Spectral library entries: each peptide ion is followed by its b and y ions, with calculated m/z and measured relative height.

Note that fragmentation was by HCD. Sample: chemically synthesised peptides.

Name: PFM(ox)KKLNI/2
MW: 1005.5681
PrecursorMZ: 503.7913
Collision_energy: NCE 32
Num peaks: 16
132.102 66 y1
245.128 100 b2
246.145 45 y2
324.681 5 b5^2+
381.223 28 b6^2+
381.731 28 y6^2+
392.164 38 b3
438.244 63 b7^2+
455.265 80 y7^2+
487.324 53 y4
520.259 18 b4
615.419 56 y5
648.354 24 b5
761.438 40 b6
762.454 94 y6
909.523 67 y7

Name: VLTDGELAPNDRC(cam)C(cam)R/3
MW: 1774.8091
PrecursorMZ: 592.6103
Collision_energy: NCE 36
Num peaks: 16
175.119 7 y1
213.160 20 b2
326.144 19 y4^2+
335.150 3 y2
383.658 1 y5^2+
489.206 16 y7^2+
495.180 7 y3
524.724 19 y8^2+
581.266 32 y9^2+
645.788 7 y10^2+
651.281 9 y4
674.298 100 y11^2+
731.812 33 y12^2+
782.336 80 y13^2+
838.878 14 y14^2+
977.404 3 y7

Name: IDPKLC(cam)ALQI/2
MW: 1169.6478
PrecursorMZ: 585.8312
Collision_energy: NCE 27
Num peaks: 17
132.102 23 y1
229.118 80 b2
260.160 42 y2
373.245 5 y3
399.713 15 b7^2+
456.255 10 b8^2+
471.776 67 y8^2+
520.284 14 b9^2+
567.350 7 b5
604.312 5 y5
727.381 9 b6
798.418 51 b7
845.491 4 y7
911.502 69 b8
942.544 100 y8
1039.560 22 b9
1057.571 12 y9

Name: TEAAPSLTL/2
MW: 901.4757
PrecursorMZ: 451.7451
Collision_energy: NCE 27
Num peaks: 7
132.102 16 y1
231.098 100 b2
233.150 15 y2
670.341 5 b7
672.393 91 y7
771.388 10 b8
801.435 8 y8

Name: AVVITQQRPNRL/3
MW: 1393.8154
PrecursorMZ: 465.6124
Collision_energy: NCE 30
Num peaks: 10
132.102 2 y1
171.113 17 b2
270.181 4 b3
456.262 3 y7^2+
499.299 2 y4
506.786 34 y8^2+
554.317 1 b10^2+
563.328 45 y9^2+
612.862 100 y10^2+
662.396 3 y11^2+